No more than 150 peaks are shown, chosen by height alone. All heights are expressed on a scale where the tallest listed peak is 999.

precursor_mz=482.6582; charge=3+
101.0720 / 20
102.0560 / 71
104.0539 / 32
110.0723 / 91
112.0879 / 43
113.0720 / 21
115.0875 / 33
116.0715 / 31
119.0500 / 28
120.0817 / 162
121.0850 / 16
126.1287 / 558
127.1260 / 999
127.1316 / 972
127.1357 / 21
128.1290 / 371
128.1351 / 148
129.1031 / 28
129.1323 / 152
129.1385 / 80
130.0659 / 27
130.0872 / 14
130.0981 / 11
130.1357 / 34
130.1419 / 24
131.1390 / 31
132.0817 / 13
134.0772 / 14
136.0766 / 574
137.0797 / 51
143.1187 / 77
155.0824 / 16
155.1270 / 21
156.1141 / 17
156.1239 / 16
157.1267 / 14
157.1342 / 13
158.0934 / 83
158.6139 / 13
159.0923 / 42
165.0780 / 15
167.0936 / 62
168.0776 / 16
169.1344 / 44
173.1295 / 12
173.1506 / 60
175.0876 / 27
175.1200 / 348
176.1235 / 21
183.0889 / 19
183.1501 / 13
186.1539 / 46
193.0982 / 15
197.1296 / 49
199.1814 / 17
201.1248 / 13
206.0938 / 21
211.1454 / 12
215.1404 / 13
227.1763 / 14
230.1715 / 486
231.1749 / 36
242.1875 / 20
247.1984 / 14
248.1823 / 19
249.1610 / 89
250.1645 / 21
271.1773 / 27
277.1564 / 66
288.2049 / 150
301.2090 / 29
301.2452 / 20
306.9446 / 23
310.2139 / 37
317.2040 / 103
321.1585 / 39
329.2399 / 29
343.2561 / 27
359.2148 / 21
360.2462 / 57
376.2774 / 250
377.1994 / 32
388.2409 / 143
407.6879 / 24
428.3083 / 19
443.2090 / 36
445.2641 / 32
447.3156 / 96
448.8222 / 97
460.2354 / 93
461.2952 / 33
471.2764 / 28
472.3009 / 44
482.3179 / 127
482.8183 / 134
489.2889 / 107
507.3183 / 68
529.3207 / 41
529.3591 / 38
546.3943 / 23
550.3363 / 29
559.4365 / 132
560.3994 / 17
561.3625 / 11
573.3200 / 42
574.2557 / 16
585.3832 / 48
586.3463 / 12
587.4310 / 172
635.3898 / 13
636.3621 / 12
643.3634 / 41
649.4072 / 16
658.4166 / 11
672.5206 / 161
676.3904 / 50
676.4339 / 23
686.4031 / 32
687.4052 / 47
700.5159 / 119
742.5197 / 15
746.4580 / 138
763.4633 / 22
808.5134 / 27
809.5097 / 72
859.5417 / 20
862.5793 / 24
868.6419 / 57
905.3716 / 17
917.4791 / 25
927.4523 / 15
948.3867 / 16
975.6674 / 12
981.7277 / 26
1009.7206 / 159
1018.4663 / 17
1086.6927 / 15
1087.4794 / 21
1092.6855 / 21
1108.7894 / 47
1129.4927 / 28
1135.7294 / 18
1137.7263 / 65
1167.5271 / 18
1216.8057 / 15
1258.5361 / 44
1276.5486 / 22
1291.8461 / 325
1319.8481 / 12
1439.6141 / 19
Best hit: (tmt)-K(tmt)IPVLVYR 99%
Modified residues: a TMT 6/10/11-plex tag on the N-terminus and a TMT 6/10/11-plex tag on K1; Theoretical neutral mass: 1444.9536 Da; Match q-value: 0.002; Neutral mass: 1444.953 Da; Peptide ends: one end was not made by the enzyme; Order taken from the database: none
Identified fragments: 112.0879 immonium R-NH3 | 126.1287 tag reporter | 127.1260 tag reporter | 127.1316 tag reporter | 127.1357 tag reporter | 128.1290 tag reporter | 128.1351 tag reporter | 129.1323 tag reporter | 129.1385 tag reporter | 130.1357 tag reporter | 130.1419 tag reporter | 131.1390 tag reporter | 136.0766 immonium Y | 137.0797 immonium Y isotope | 158.0934 y1-NH3 | 175.1200 y1 | 176.1235 y1 isotope | 230.1715 cleaved tag | 231.1749 cleaved tag isotope | 310.2139 internal IPV | 321.1585 y2-NH3 | 448.8222 b4^2+ | 550.3363 y4 | 559.4365 a1 | 587.4310 b1 | 649.4072 y5 | 672.5206 a2 | 700.5159 b2 | 746.4580 y6 | 859.5417 y7 | 981.7277 a5 | 1009.7206 b5 | 1108.7894 b6

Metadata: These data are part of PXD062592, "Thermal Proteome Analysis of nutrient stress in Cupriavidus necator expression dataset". Sample organism: Cupriavidus necator H16. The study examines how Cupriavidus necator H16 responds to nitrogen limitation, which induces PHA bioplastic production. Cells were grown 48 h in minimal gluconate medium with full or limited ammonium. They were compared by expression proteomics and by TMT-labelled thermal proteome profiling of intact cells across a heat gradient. Conditions of this sample: strain: H16; material: cells. The peptides come from proteins digested with trypsin. Measurements were performed with Q Exactive as the instrument. The peak lists were processed by MaxQuant, which moves fragments of known charge to their 1+ m/z.